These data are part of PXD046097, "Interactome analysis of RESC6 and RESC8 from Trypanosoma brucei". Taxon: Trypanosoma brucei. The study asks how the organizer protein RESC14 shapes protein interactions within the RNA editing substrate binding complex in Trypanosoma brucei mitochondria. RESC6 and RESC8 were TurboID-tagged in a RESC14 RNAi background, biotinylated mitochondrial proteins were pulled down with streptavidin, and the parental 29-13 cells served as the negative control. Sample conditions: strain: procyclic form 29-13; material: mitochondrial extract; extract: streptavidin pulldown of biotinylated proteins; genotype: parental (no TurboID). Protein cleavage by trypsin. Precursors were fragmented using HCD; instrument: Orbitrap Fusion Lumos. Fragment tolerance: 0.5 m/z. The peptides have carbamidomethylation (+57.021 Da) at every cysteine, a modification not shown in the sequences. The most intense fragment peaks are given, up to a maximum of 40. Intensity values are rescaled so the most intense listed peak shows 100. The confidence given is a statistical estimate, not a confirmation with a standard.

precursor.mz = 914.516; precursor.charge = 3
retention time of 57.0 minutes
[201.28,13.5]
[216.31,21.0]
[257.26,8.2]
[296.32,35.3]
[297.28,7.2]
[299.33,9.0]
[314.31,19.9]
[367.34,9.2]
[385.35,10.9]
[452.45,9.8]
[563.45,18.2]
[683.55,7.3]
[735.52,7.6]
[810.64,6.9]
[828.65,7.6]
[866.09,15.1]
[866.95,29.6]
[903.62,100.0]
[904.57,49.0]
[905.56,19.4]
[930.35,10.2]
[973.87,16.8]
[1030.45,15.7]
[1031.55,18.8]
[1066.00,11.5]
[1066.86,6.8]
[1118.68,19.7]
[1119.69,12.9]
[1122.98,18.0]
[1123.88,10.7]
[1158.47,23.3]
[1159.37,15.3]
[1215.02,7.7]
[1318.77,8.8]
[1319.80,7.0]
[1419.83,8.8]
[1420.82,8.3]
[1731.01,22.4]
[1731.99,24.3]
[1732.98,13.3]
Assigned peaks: 563.45 is y5; 735.52 is y7; 903.62 is y9; 452.45 is y9^2; 1031.55 is y10; 1118.68 is y11; 1318.77 is y13; 1419.83 is y14; 1731.01 is y17; 866.09 is y17^2; 930.35 is y18^2; 973.87 is y19^2; 1030.45 is y20^2; 1066.00 is y21^2; 1122.98 is y22^2; 1158.47 is y23^2; 1215.02 is y24^2; 201.28 is b2; 314.31 is b3; 683.55 is b7; 296.32 is b3-18; 904.57 is y9+i; 1119.69 is y11+i; 1319.80 is y13+i; 1420.82 is y14+i; 1731.99 is y17+i
Proposed sequence: LSLLANALSKPTLTSLSKPAGDMVASR (confidence 0.99)
Formula: C119H209N33O38S
Calculated monoisotopic mass: 2740.5157 Da
Bond coverage: 16 of 26
Source protein: GIM5B protein (GIM5B, Q9N9C9)
Position in protein: 61-87
Precursor neutral mass: 2740.526 Da
Stretches of unproven order: L1-S2, P11-L13, S15-L16, P19-A20, G21-D22, M23-R27